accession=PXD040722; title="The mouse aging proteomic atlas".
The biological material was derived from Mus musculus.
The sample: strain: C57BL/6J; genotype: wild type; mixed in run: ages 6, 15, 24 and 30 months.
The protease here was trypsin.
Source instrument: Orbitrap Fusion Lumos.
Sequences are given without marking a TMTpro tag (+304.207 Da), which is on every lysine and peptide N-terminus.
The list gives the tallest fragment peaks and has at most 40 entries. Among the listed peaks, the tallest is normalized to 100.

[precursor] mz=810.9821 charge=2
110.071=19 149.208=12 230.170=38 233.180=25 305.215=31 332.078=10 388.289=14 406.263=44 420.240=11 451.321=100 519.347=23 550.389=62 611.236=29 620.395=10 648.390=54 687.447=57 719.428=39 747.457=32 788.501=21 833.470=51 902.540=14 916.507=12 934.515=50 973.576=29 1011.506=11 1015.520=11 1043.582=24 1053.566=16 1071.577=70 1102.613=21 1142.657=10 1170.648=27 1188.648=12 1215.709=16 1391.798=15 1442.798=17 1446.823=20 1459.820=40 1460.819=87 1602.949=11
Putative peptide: TLEANTHVK (0.99)
Elemental formula: C59[13C]14H123N15[15N]4O21
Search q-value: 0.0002
Protein: Tropomodulin-3 (Tmod3, Q9JHJ0)
Location: 222-230
Order taken from the database: none
Ions assigned:
imm. H 110.071
intact tag 305.215
b1 406.263
y1 451.321
b2 519.347
y2 550.389
a3 620.395
b3 648.390
y3 687.447
b4 719.428
y4 788.501
b5 833.470
y5 902.540
b6-H2O 916.507
b6 934.515
y6 973.576
a7 1043.582
b7-H2O 1053.566
b7 1071.577
y7 1102.613
a8 1142.657
b8 1170.648
y8 1215.709